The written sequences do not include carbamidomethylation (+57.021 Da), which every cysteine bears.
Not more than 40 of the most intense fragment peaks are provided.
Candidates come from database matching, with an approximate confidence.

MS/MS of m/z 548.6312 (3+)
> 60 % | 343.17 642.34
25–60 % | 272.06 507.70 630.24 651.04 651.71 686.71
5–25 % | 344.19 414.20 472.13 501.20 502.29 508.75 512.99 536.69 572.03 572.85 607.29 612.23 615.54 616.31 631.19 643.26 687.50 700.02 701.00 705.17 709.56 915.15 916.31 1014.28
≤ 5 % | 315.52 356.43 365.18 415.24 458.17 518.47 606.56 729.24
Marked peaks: [(272.06, "y2"), (315.52, "y6++"), (343.17, "y3"), (365.18, "y7++"), (414.20, "y4"), (415.24, "y4 13C"), (458.17, "b9++"), (472.13, "y9++"), (501.20, "y5"), (502.29, "y5 13C"), (507.70, "b10++"), (572.03, "b11++"), (612.23, "y6-H2O"), (615.54, "b12++"), (630.24, "y6"), (631.19, "y6 13C"), (642.34, "b13-H2O++"), (651.04, "b13++"), (686.71, "b14++"), (709.56, "y14++"), (729.24, "y7")]
Peptide: LLSAQGMTLVESAAPR (firm)
PTMs: none | Theoretical neutral mass: 1642.8712 Da | Precursor mass error: +0.3 ppm | Intensity explained: 68% | Backbone bonds with an ion: 8 of 15 | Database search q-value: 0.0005 | Order taken from the database: S3-M7, T8-L9, P15-R16

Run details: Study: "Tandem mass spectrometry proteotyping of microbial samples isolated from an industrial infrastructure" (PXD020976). Microbial isolates from water of two industrial radionuclide storage pools were cultured and identified by tandem mass spectrometry proteotyping (phylopeptidomics). Each isolate proteome was analysed to determine its taxonomy, with no experimental comparison between conditions. Proteins were digested with trypsin. The experiment used LTQ Orbitrap as its mass spectrometer. MS2 resolution: low (0.5 m/z tolerance).